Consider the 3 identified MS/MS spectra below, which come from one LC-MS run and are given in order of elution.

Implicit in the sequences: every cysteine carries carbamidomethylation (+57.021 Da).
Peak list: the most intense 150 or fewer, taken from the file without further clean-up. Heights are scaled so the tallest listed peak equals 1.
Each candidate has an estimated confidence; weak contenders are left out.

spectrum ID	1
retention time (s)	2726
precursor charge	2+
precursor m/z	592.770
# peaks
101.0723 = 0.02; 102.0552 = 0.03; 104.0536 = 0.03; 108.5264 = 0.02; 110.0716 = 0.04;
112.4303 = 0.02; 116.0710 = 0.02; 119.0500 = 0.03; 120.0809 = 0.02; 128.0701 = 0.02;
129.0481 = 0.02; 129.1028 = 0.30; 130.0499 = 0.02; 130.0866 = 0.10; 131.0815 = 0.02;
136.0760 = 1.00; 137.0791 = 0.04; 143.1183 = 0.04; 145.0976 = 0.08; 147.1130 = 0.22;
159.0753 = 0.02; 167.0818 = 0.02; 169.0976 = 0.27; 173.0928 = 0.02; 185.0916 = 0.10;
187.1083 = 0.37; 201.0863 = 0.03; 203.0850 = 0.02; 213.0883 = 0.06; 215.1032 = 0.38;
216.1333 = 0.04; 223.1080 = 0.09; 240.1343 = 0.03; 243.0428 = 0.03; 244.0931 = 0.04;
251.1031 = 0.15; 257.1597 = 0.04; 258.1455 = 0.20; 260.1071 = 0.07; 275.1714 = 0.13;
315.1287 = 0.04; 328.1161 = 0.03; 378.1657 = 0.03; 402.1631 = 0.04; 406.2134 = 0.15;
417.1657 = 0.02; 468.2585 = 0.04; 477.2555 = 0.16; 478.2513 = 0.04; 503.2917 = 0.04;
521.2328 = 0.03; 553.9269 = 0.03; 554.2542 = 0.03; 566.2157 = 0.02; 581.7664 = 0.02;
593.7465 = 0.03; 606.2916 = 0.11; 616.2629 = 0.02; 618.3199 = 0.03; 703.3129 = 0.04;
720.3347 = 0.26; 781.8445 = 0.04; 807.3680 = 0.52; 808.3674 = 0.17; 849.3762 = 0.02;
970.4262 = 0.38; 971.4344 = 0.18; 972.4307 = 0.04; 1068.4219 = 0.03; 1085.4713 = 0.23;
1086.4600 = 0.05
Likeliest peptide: VDYSNEAMQK (99%)
Protein's organism: Homo sapiens
Fragment annotation:
* 147.11 = y1
* 275.17 = y2
* 406.21 = y3
* 606.29 = y5
* 720.33 = y6
* 807.37 = y7
* 970.43 = y8
* 215.10 = b2
* 378.17 = b3
* 129.10 = y1-H2O
* 130.09 = y1-NH3
* 257.16 = y2-H2O
* 258.15 = y2-NH3
* 703.31 = y6-NH3
* 1068.42 = y9-NH3
* 187.11 = a2
* 173.09 = int(EA-CO)
* 201.09 = int(EA)
* 203.09 = int(AM)
* 223.11 = int(YS-CO)
* 244.09 = int(NE)
* 251.10 = int(YS)
* 260.11 = int(MQ)
* 315.13 = int(NEA)
* 402.16 = int(SNEA)
* 101.07 = imm(Q)
* 102.06 = imm(E)
* 104.05 = imm(M)
* 136.08 = imm(Y)
* 137.08 = imm(Y) 13C
* 808.37 = y7 13C
* 971.43 = y8 13C
* 972.43 = y8 13C2

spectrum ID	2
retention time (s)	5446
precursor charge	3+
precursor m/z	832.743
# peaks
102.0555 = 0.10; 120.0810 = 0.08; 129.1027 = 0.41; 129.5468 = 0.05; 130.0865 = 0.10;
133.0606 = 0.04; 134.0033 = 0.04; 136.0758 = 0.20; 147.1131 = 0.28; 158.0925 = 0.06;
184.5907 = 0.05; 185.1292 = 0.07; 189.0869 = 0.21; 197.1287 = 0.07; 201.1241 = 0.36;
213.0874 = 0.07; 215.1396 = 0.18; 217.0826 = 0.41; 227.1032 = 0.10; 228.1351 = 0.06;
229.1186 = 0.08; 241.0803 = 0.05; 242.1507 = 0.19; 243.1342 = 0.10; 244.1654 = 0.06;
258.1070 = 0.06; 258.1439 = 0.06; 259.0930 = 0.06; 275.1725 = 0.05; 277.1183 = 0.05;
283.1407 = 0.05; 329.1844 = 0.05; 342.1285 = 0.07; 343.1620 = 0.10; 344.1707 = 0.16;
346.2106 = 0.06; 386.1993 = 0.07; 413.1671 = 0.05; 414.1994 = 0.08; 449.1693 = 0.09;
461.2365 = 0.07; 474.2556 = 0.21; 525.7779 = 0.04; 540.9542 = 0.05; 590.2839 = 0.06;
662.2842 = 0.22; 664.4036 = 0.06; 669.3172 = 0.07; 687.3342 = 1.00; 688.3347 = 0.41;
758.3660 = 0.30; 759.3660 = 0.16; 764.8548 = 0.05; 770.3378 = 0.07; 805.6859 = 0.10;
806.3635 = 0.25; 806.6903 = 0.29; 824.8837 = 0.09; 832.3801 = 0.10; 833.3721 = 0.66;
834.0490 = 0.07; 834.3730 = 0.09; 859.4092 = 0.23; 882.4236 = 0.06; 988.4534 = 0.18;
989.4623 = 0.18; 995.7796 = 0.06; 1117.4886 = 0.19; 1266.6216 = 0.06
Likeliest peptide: SEIQEEKPEPVLEETAPEDAQK (99%)
Protein's organism: Homo sapiens
Fragment annotation:
* 147.11 = y1
* 275.17 = y2
* 346.21 = y3
* 461.24 = y4
* 590.28 = y5
* 687.33 = y6
* 344.17 = y6^2
* 758.37 = y7
* 859.41 = y8
* 988.45 = y9
* 1117.49 = y10
* 217.08 = b2
* 1266.62 = b11
* 129.10 = y1-H2O
* 130.09 = y1-NH3
* 258.14 = y2-NH3
* 329.18 = y3-NH3
* 669.32 = y6-H2O
* 414.20 = b7-NH3^2
* 189.09 = a2
* 197.13 = int(PV)
* 215.14 = int(EI-CO)
* 227.10 = int(PE)
* 241.08 = int(EE-H2O)
* 242.15 = int(IQ)
* 243.13 = int(EI)
* 258.11 = int(QE)
* 259.09 = int(EE)
* 342.13 = int(PED)
* 413.17 = int(APED)
* 102.06 = imm(E)
* 688.33 = y6 13C
* 759.37 = y7 13C
* 989.46 = y9 13C

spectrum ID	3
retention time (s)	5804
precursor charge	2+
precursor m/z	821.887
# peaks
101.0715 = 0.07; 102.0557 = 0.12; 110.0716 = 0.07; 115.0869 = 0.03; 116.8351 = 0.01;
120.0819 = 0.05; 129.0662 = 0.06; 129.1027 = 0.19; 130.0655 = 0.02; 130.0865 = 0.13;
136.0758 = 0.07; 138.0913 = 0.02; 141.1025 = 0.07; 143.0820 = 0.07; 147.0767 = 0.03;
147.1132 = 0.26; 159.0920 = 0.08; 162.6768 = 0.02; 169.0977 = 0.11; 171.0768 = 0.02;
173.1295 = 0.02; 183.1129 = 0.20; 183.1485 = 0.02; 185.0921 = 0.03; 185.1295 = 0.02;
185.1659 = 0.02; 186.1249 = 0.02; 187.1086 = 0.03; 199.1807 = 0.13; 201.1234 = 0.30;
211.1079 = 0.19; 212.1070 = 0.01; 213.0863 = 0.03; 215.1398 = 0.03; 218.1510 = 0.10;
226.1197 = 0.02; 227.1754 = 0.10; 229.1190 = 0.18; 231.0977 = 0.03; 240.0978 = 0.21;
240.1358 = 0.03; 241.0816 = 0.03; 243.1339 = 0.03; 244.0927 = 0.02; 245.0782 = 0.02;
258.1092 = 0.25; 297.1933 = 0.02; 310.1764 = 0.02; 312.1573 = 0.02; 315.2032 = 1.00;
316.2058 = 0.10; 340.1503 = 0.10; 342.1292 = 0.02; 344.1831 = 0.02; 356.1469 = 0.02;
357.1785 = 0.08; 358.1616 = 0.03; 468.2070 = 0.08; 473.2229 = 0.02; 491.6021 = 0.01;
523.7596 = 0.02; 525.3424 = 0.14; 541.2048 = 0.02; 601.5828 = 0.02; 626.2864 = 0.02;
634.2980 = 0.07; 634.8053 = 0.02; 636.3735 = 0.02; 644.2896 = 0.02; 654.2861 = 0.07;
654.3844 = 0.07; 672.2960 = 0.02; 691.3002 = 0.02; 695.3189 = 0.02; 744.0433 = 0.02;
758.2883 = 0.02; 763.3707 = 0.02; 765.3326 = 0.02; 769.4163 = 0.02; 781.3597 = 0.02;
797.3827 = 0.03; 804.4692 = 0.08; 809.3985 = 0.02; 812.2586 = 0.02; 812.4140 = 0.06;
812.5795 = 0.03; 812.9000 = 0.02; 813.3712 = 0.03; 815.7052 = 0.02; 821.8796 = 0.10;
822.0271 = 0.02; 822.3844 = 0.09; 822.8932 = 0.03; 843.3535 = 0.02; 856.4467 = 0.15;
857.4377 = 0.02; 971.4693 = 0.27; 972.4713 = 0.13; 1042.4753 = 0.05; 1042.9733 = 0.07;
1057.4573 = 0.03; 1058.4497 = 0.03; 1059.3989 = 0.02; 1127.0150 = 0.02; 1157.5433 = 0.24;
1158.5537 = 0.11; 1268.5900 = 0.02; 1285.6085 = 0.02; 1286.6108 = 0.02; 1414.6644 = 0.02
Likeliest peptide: EVEQWDSDEPIPAK (99%)
Protein's organism: Homo sapiens
Fragment annotation:
* 147.11 = y1
* 218.15 = y2
* 315.20 = y3
* 525.34 = y5
* 654.38 = y6
* 769.42 = y7
* 856.45 = y8
* 971.47 = y9
* 1157.54 = y10
* 1285.61 = y11
* 1414.66 = y12
* 229.12 = b2
* 358.16 = b3
* 672.30 = b5
* 129.10 = y1-H2O
* 130.09 = y1-NH3
* 297.19 = y3-H2O
* 636.37 = y6-H2O
* 1268.59 = y11-NH3
* 634.30 = y11-H2O^2
* 211.11 = b2-H2O
* 340.15 = b3-H2O
* 468.21 = b4-H2O
* 654.29 = b5-H2O
* 102.06 = a1
* 201.12 = a2
* 813.37 = prec-NH3^2
* 141.10 = int(PA-CO)
* 169.10 = int(PA)
* 240.10 = int(EQ-H2O)
* 245.08 = int(DE)
* 258.11 = int(EQ)
* 342.13 = int(DEP)
* 357.18 = int(VEQ)
* 101.07 = imm(Q)
* 159.09 = imm(W)
* 316.21 = y3 13C
* 634.81 = y11-H2O^2 13C
* 972.47 = y9 13C
* 1158.55 = y10 13C
* 1286.61 = y11 13C

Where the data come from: Species sampled: Homo sapiens. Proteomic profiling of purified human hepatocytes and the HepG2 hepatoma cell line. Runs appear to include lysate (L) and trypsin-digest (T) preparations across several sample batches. Conditions of this sample: method: Q Exactive, LC-MS/MS. Spectra were acquired by HCD fragmentation.